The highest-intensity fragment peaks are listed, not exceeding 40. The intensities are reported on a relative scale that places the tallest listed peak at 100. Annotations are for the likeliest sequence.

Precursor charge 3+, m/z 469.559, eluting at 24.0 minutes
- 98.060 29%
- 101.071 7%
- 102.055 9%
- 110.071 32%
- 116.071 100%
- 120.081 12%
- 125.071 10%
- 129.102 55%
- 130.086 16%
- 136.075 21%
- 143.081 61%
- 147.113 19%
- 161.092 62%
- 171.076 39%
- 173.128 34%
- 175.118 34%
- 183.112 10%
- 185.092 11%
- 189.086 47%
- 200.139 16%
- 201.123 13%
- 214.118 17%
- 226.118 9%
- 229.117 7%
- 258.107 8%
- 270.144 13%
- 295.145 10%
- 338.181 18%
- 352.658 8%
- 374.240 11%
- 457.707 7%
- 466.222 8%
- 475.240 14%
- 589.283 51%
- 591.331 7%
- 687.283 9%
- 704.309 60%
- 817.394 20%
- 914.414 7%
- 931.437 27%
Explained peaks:
175.118,y1+
338.181,y2+
475.240,y3+
589.283,y4+
295.145,y4++
704.309,y5+
352.658,y5++
817.394,y6+
931.437,y7+
466.222,y7++
189.086,b2+
687.283,y5-NH3+
457.707,y7-NH3++
171.076,b2-H2O+
258.107,b3-H2O+
914.414,b9-H2O+
161.092,a2+
173.128,TV-CO internal
183.112,TV-H2O internal
201.123,TV internal
214.118,VN internal
229.117,LN[+0.9840] internal
110.071,immonium H
136.075,immonium Y
Possible peptides: {"STSTVNLN[+0.9840]NHYR": 0.98}
Calculated mass: 1405.6586 Da; Bonds covered: 8 of 11; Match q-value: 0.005; Source protein: Serine/threonine-protein kinase HRK1 (HRK1, Q08732); Location: 158-169; Taxon: Saccharomyces cerevisiae; Measured neutral mass: 1405.655 Da; Order taken from the database: S1-T2, S3-V5

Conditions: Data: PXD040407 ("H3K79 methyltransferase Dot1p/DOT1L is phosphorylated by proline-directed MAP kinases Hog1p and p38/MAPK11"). Sample: Saccharomyces cerevisiae. Conditions of this sample: material: purified Dot1p protein (gel band). enzyme=trypsin. Spectra were acquired on Q Exactive HF.